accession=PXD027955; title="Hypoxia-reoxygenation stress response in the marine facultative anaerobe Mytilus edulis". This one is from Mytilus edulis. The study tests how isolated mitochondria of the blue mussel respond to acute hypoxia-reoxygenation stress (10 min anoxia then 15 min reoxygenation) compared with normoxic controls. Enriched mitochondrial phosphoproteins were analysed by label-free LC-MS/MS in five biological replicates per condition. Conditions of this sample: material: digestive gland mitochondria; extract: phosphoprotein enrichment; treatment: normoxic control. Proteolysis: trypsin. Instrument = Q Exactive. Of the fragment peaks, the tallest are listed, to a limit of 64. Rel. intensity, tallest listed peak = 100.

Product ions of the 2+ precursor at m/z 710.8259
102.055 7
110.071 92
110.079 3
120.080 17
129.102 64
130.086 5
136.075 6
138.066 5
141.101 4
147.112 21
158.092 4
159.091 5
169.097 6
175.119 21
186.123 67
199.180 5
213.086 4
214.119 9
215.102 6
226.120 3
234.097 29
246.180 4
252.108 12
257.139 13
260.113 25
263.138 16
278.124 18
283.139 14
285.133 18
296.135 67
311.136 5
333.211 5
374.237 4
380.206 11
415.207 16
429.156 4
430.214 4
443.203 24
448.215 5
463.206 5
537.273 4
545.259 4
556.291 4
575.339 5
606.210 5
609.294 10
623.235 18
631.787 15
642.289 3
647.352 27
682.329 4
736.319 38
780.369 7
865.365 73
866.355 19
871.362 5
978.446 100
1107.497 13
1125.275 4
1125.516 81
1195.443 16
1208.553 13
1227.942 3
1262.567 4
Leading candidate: GTHFIELC[+57.0215]C[+57.0215]QR
How sure: 99%
Competing matches: n/a
Mods: carbamidomethylation on C8 and carbamidomethylation on C9 | Precursor mass error: -1.0 ppm | Share of listed intensity explained: 58% | Cleavages seen: 8 of 10 | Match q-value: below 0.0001 | Source protein: E6.4.1.4B (MEDL_20765, A0A8S3RE78) | Protein positions: 89-99 | Species: Mytilus edulis | Residues the ladder does not order: G1-T2, C9-Q10
Annotated peaks:
| m/z | ion |
|---|---|
| 102.06 | immonium E |
| 110.07 | immonium H |
| 120.08 | immonium F |
| 158.09 | y1-NH3 |
| 175.12 | y1 |
| 257.14 | int. HF-CO |
| 278.12 | b3-H2O |
| 285.13 | int. HF |
| 296.14 | b3 |
| 415.21 | a4 |
| 443.20 | b4 |
| 463.21 | y3 |
| 556.29 | b5 |
| 606.21 | y4-NH3 |
| 623.24 | y4 |
| 631.79 | y9++ |
| 736.32 | y5 |
| 865.37 | y6 |
| 978.45 | y7 |
| 1107.50 | y8-H2O |
| 1125.52 | y8 |
| 1262.57 | y9 |